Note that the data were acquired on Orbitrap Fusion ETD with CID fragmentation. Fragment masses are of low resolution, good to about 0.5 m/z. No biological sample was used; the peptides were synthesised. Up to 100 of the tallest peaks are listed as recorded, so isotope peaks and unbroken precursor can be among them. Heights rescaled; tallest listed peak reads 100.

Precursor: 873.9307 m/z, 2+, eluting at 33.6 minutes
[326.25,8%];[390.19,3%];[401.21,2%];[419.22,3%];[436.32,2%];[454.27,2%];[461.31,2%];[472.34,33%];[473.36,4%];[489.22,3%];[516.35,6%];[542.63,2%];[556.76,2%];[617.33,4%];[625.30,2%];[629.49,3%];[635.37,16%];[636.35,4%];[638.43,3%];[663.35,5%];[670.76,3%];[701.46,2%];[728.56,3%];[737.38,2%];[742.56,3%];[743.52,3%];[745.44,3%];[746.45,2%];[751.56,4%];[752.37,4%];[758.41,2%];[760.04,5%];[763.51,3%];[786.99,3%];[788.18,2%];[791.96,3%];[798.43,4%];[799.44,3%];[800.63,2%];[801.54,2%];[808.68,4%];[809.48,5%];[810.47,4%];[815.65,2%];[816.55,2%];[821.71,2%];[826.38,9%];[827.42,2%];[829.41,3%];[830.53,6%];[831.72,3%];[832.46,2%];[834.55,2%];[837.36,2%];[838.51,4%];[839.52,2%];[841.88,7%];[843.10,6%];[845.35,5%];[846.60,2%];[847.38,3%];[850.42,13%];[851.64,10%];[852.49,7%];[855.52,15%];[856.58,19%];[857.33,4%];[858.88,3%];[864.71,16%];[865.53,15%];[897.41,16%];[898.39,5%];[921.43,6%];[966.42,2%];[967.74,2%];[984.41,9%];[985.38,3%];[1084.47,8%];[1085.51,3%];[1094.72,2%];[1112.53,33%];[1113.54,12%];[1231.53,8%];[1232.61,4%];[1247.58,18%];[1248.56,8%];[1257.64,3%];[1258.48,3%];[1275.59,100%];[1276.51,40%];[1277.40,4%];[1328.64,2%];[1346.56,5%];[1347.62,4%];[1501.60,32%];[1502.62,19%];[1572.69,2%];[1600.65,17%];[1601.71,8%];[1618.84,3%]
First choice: MLRDFYASQYPEVK - high
Formula: C80H119N19O23S | Precursor error: +1.2 ppm | Intensity explained: 64% | Backbone bonds with an ion: 10 of 13 | Neutral mass: 1745.847 Da | Order not shown by the fragments: M1-R3, P11-E12
Fragment ions:
- b10, 1275.59
- b10 isotope, 1276.51
- b9, 1112.53
- y4, 472.34
- b12, 1501.60
- a10, 1247.58
- b13, 1600.65
- b7, 897.41
- y5, 635.37
- precursor-H2O(2+), 864.71
- y7, 850.42
- b9 isotope, 1113.54
- b6, 826.38
- b8, 984.41
- y10, 1231.53
- b13 isotope, 1601.71
- b4, 516.35
- y8, 921.43
- b5, 663.35
- b7 isotope, 898.39
- b6-NH3, 809.48
- y11, 1346.56
- y10 isotope, 1232.61
- y5 isotope, 636.35
- y4 isotope, 473.36
- y11 isotope, 1347.62
- y5-H2O, 617.33
- a6, 798.43
- y6-H2O, 745.44
- b10-H2O, 1257.64
- b8 isotope, 985.38
- y6, 763.51
- b6 isotope, 827.42
- b3, 401.21
- b8-H2O, 966.42
- y8(2+), 461.31
- y4-H2O, 454.27
- y7-H2O, 832.46
- y11-H2O, 1328.64